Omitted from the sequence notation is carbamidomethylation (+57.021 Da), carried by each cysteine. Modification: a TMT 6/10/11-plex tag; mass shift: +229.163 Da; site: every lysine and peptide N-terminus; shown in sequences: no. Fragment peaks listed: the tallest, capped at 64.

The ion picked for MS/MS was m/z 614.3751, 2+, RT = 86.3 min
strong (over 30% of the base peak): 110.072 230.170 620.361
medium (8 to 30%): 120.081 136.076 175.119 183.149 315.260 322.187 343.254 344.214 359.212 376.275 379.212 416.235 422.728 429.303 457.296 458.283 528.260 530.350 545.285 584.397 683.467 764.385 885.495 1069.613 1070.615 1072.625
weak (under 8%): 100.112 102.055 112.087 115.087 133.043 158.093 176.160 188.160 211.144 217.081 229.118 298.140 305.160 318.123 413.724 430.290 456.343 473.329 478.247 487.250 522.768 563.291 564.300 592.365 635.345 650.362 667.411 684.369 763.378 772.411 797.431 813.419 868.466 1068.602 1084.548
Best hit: ILQVPLCR
Confidence: confident
Alternative assignments: none close
PTMs: only the fixed ones
Calculated mass: 1226.7372 Da
Precursor error: -1.3 ppm
Backbone bonds with an ion: 5 of 7
Organism: Canis lupus
Fragment ions: y1 +R at 175.119 | y4 +PLC at 545.285 | y6 +QV at 772.411 | y7 +L at 885.495 | b1 +I at 343.254 | b2 +L at 456.343 | b3 +Q at 584.397 | b4 +V at 683.467 | y1-NH3 at 158.093 | y2-NH3 at 318.123 | y4-NH3 at 528.260 | y7-NH3 at 868.466 | a1 at 315.260 | imm(R-NH3) at 112.087 | imm(C(cam)) at 133.043 | cleaved tag at 230.170
Further peaks fit a co-eluting peptide: NLYHSEAFTINFR (3+), giving y2 at 322.187 | b2 at 457.296 | b3 at 620.361 | y5 at 650.362 | y6 at 797.431 | y9 at 1084.548

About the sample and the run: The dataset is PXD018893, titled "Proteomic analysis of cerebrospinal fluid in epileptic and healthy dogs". Source species: Canis lupus familiaris. The sample: material: cerebrospinal fluid. Cleaved with trypsin. Instrument of acquisition: Q Exactive Plus.